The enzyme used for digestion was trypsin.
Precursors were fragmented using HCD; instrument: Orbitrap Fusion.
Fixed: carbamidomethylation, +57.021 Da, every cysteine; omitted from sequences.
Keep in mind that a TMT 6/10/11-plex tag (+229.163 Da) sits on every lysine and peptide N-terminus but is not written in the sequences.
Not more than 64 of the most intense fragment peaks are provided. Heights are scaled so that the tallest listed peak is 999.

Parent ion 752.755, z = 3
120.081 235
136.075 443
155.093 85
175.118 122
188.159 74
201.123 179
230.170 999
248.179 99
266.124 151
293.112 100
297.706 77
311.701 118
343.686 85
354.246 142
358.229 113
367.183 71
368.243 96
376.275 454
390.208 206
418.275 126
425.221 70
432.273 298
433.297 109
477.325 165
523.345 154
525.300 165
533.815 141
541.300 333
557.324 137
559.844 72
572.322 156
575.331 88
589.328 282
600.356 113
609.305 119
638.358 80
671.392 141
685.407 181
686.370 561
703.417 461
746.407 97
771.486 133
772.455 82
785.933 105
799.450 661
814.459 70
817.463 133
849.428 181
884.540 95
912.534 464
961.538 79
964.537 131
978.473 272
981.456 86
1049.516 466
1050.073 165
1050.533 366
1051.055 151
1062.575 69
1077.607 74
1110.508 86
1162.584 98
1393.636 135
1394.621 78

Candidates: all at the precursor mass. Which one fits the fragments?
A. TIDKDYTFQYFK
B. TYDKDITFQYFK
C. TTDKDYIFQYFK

Choice B (TYDKDITFQYFK).

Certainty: 99%
Fragment annotation: 376.275 -> y1 +K | 523.345 -> y2 +F | 814.459 -> y4 +QY | 961.538 -> y5 +F | 1062.575 -> y6 +T | 609.305 -> b3 +TYD | 541.300 -> b5++ +KD | 785.933 -> b9++ | 589.328 -> b6-NH3++ | 120.081 -> imm F | 136.075 -> imm Y | 230.170 -> intact tag